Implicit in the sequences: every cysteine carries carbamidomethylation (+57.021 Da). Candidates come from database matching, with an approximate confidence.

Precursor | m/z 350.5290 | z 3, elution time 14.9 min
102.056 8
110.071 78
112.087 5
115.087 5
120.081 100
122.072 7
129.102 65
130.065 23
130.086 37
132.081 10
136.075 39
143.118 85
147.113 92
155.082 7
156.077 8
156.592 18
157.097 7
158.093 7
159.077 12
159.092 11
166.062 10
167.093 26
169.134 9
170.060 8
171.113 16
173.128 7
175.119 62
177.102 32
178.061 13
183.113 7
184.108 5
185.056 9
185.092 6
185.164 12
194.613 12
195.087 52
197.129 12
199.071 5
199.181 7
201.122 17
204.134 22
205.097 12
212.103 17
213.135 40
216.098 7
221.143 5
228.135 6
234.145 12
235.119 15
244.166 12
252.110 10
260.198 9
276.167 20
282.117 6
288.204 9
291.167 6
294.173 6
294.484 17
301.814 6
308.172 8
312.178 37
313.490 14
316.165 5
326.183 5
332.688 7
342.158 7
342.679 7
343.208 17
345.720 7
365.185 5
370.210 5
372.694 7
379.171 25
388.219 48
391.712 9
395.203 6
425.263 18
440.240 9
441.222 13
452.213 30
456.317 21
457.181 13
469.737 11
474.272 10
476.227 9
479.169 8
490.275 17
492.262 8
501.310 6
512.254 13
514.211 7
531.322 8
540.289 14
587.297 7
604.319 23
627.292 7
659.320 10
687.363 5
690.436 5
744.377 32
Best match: GLPSGHIPGSK (confidence 99%)
Mods: none
Elemental formula: C46H76N14O14
Monoisotopic mass: 1048.5665 Da
Error: -1.3 ppm
Cleavages seen: 7 of 10
Residues the ladder does not order: G1-L2, S4-H6
Assigned peaks:
mz,ion
110.071,Imm-H
129.102,y(1)-H2O
130.086,y(1)-NH3
143.118,a(2)
147.113,y(1)
171.113,b(2)
194.613,y(4)(2+)
234.145,y(2)
282.117,int. SGH
291.167,y(3)
370.210,y(4)-H2O
379.171,int. PSGH
388.219,y(4)
391.712,y(8)(2+)
395.203,int. SGHI
440.240,y(9)(2+)
501.310,y(5)
Probably co-isolated: IGHGFDLHR [z=3] - y(1) 175.119, b(3) 308.172, y(2) 312.178, y(3) 425.263, y(4) 540.289, b(6) 627.292, y(5) 687.363, y(6) 744.377

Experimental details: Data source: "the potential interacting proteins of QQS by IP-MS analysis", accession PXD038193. Sample source (organism): Arabidopsis thaliana. Sample conditions: material: anthers; time: flower stage 12-15; genotype: QQS overexpression (35S:QQS-Flag); extract: anti-FLAG immunoprecipitation. Protease used: trypsin. Spectra were recorded on LTQ using HCD fragmentation.